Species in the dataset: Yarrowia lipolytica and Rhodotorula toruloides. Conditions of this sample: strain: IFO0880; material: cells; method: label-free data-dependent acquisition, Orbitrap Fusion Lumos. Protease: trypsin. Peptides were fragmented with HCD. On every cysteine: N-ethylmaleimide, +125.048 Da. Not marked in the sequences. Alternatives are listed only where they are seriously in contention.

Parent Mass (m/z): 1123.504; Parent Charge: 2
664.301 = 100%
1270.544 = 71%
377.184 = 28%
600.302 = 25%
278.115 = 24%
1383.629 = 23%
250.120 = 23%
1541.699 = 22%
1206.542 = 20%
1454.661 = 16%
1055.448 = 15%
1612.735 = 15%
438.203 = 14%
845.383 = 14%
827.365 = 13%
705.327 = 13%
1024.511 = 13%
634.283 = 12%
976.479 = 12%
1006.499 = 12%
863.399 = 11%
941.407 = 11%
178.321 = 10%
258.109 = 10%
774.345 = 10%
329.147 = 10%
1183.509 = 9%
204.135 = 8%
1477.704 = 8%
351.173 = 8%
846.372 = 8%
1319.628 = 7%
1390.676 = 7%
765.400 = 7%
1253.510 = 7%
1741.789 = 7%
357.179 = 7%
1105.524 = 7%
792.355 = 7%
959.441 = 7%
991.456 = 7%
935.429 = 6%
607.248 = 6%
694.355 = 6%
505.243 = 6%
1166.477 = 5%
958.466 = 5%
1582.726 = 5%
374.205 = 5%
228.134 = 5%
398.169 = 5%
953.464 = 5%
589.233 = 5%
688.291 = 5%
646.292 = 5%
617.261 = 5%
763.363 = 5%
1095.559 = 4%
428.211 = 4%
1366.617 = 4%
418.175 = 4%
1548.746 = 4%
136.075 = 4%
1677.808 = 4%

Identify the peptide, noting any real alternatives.
NYVQEASAISQNNYPESM(+15.99)GK (confidence 99%)

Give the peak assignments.
664.30 y6 | 1270.54 y11 | 377.18 b3 | 600.30 y6-CH4SO | 278.12 b2 | 1383.63 y12 | 250.12 a2 | 1541.70 y14 | 1206.54 y11-CH4SO | 1454.66 y13 | 1055.45 y9 | 1612.74 y15 | 438.20 y4 | 845.38 b8-H2O | 827.37 y7 | 705.33 b6 | 634.28 b5 | 976.48 b9 | 863.40 b8 | 941.41 y8 | 258.11 int. QE | 774.35 b7-H2O | 329.15 int. QEA | 1183.51 y10 | 204.14 y2 | 1477.70 y14-CH4SO | 351.17 y3 | 846.37 b8-NH3 | 1319.63 y12-CH4SO | 1390.68 y13-CH4SO | 1253.51 y11-NH3 | 1741.79 y16 | 357.18 int. VQE | 792.36 b7 | 959.44 b9-NH3 | 991.46 y9-CH4SO | 935.43 y17²⁺ | 505.24 b4 | 1166.48 y10-NH3 | 958.47 b9-H2O | 1582.73 b14 | 374.21 y4-CH4SO | 228.13 int. VQ | 688.29 b6-NH3 | 646.29 y6-H2O | 617.26 b5-NH3 | 763.36 y7-CH4SO | 1366.62 y12-NH3 | 1548.75 y15-CH4SO | 136.08 imm Y